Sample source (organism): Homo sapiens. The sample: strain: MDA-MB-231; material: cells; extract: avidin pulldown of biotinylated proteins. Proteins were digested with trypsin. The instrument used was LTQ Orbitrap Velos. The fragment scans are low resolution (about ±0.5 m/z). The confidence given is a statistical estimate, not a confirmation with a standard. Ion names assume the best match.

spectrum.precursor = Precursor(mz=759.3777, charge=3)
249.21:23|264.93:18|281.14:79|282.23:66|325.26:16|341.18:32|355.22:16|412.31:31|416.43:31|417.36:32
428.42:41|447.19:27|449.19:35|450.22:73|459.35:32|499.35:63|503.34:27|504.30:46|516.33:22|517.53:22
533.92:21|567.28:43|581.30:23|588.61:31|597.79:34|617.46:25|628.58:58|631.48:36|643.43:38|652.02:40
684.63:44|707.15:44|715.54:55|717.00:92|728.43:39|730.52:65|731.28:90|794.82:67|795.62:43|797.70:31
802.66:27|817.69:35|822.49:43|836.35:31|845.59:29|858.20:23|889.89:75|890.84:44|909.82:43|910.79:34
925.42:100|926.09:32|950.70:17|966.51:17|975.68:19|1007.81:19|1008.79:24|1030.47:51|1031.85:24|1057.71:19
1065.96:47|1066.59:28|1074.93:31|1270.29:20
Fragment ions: 428.42 -> y(4), 499.35 -> y(5), 628.58 -> y(6), 822.49 -> y(8), 1008.79 -> y(10), 597.79 -> y(11)²⁺, 730.52 -> y(14)²⁺, 845.59 -> y(16)²⁺, 909.82 -> y(17)²⁺, 1074.93 -> y(21)²⁺, 717.00 -> y(21)³⁺, 459.35 -> b(5), 889.89 -> b(17)²⁺, 925.42 -> b(18)²⁺, 1065.96 -> b(21)²⁺
Top candidate: KASGDKETPPAE[+57.0215]GEGHEAPIAK
Probability correct: 50%
Next best: KASGDKETPPAEGE[+57.0215]GHEAPIAK [15%]; KASGDKETPPAEGEGH[+57.0215]EAPIAK [5%]; something unlisted [30%]
Neutral mass: 2275.111 Da